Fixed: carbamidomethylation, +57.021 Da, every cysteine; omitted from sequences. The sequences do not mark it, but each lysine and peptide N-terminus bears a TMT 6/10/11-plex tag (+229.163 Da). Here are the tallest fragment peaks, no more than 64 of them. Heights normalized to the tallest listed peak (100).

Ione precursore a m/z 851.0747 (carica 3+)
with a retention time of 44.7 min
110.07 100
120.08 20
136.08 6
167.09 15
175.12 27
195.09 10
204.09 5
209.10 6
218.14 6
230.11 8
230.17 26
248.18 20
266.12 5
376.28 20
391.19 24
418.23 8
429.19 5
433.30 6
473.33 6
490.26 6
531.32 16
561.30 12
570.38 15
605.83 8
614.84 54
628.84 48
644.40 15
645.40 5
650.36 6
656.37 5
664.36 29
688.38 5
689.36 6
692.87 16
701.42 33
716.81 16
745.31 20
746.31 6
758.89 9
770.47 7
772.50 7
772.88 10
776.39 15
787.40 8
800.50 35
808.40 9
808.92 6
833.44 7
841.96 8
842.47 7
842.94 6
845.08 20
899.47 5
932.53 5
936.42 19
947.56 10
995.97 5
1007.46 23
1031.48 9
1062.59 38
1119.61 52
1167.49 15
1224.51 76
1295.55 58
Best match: GMLLGVFDGHAGCACSQAVSER
Estimated confidence: high, 99%
Modifications: only the fixed ones | Chemical formula: C103[13C]4H172N31[15N]O34S3 | Precursor mass error: +1.7 ppm | Intensity explained: 77% | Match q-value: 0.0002 | From protein: [Pyruvate dehydrogenase [acetyl-transferring]]-phosphatase 1, mitochondrial (Pdp1, O88483) | Position in protein: 137-158 | Measured neutral mass: 2550.202 Da
Matched peaks:
- imm. H, 110.07
- imm. F, 120.08
- GH-CO internal, 167.09
- y1, 175.12
- GH internal, 195.09
- HA internal, 209.10
- tag ion, 230.17
- GHA internal, 266.12
- y3, 391.19
- b2, 418.23
- y4, 490.26
- b3, 531.32
- y5, 561.30
- b10++, 628.84
- b4, 644.40
- b11++, 664.36
- y6, 689.36
- b12++, 692.87
- b5, 701.42
- y13++, 716.81
- y14++, 745.31
- a6, 772.50
- b13++, 772.88
- y7, 776.39
- b6, 800.50
- b14++, 808.40
- precursor-H2O+++, 845.08
- y8, 936.42
- b7, 947.56
- b17++, 995.97
- y9, 1007.46
- b18++, 1031.48
- b8, 1062.59
- b9, 1119.61
- y10, 1167.49
- y11, 1224.51
- y12, 1295.55

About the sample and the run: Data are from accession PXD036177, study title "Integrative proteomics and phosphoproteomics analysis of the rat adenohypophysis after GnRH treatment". The analysed material came from Rattus norvegicus. Conditions of this sample: material: adenohypophysis; multiplexed conditions: negative control and GnRH (gonadorelin) treated. The peptides result from digestion with trypsin. The mass spectrometer used was Q Exactive HF, with HCD as the fragmentation method.